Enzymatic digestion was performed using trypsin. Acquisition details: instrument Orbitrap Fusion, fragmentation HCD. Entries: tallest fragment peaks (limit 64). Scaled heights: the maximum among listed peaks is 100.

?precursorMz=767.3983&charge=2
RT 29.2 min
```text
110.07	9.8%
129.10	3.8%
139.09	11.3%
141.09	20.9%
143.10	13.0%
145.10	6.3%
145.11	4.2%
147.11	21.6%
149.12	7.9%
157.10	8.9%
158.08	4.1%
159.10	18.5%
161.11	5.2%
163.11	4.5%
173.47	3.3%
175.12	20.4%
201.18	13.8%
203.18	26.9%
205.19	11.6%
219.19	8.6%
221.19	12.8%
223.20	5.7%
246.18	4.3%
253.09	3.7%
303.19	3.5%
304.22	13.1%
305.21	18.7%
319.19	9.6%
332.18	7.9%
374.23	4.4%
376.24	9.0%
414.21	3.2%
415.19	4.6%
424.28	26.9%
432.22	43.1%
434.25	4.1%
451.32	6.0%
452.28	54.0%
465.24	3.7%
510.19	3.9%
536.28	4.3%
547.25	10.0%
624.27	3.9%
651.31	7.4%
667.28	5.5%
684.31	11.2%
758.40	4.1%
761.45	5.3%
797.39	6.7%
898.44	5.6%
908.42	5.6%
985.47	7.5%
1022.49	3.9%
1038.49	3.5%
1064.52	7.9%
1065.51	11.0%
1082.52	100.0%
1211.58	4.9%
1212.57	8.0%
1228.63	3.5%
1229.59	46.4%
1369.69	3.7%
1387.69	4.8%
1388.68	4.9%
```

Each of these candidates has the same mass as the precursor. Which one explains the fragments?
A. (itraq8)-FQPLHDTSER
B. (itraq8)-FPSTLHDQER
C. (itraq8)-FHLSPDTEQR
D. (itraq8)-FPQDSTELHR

Chosen: B ((itraq8)-FPSTLHDQER). The b and y ions that match come to 3 for A, 9 for B, 4 for C and 4 for D.

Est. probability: 99%
Annotated peaks:
mz,ion
1082.52,y9+
452.28,b1+
432.22,y3+
424.28,a1+
175.12,y1+
684.31,y5+
1065.51,y9-NH3+
547.25,y4+
110.07,imm(H)
1064.52,y9-H2O+
985.47,y8+
651.31,internal PSTLHD
797.39,y6+
898.44,y7+
667.28,y5-NH3+
415.19,y3-NH3+
536.28,internal PSTLH
758.40,precursor-H2O++
510.19,internal HDQE
253.09,internal HD
414.21,y3-H2O+